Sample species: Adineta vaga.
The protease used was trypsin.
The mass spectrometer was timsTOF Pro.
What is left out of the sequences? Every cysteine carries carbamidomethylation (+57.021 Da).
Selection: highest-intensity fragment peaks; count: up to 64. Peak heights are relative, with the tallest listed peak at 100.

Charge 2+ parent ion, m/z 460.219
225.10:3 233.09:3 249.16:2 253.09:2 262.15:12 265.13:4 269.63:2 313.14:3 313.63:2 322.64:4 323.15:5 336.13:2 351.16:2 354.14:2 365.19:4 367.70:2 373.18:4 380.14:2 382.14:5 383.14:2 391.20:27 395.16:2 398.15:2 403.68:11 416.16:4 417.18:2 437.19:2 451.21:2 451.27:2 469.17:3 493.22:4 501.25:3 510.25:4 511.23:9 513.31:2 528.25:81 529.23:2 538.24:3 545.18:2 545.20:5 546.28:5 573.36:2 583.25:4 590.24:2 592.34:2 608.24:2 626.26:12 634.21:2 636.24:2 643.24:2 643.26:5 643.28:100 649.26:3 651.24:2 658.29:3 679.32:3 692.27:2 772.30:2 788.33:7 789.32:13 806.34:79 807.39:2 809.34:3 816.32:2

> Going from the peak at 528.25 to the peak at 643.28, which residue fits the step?
Subtraction gives 115.03, which matches the residue mass of aspartate (D) (115.03).

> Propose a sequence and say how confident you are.
IYDHESR - 0.99

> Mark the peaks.
y2 +SR 262.15
y3 +E 391.20
y4 +H 528.25
y5 +D 643.28
y6 +Y 806.34
y6²⁺ 403.68
b4 529.23
b5 +E 658.29
y3-H2O 373.18
y4-H2O 510.25
y5-NH3 626.26
y5-H2O²⁺ 313.14
y5-NH3²⁺ 313.63
y6-H2O 788.33
y6-NH3 789.32
y6-NH3²⁺ 395.16
b4-H2O 511.23
a2 249.16
precursor-H2O²⁺ 451.21
int. HES-H2O 336.13
int. HES 354.14
int. DHE 382.14
int. YDH 416.16
int. DHES 469.17
int. YDHE 545.20

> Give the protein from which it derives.
Uncharacterized protein (EDS130_LOCUS10973, A0A814B8A4, Adineta ricciae), residues 267 to 273 (not unique: other genes encoding it, 1).

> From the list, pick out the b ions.
b4 and b5.

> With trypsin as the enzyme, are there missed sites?
Missed cleavages: none.

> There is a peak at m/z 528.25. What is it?
m/z 528.25 is identified as y4, representing the last 4 residues (HESR), charge 1+.